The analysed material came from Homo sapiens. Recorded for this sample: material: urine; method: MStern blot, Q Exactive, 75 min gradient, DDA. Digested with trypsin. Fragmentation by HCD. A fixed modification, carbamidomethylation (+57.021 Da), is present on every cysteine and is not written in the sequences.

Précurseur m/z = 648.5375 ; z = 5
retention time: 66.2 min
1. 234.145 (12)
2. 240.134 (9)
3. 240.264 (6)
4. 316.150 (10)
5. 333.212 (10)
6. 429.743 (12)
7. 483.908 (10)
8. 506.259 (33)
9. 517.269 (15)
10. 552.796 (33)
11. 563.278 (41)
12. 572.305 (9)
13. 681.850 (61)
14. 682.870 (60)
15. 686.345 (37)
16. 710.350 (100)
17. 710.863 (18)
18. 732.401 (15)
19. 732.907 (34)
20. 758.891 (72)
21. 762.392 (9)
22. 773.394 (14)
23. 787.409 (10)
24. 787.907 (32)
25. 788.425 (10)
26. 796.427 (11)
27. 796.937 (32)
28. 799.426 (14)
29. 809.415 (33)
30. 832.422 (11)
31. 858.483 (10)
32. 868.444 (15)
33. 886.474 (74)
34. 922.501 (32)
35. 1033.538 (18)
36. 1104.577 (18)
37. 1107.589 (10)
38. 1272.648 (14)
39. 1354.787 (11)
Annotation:
506.259: y4
563.278: y5
710.350: y6
809.415: y7
922.501: y8
1107.589: y10
681.850: y13^2
758.891: y15^2
787.409: y16^2
773.394: b7
886.474: b8
1033.538: b9
517.269: b9^2
1104.577: b10
552.796: b10^2
858.483: a8
316.150: int SVE
Call: APERGVYLFAVSVEFGPGPGTGQLVFGGHHR - probable
Calculated monoisotopic mass: 3237.6472 Da; Matched intensity: 60%; Organism: Homo sapiens; Precursor neutral mass: 3237.651 Da; Stretches of unproven order: A1-Y7, V11-F15, P17-G18, P19-T21, G22-Q23, G28-R31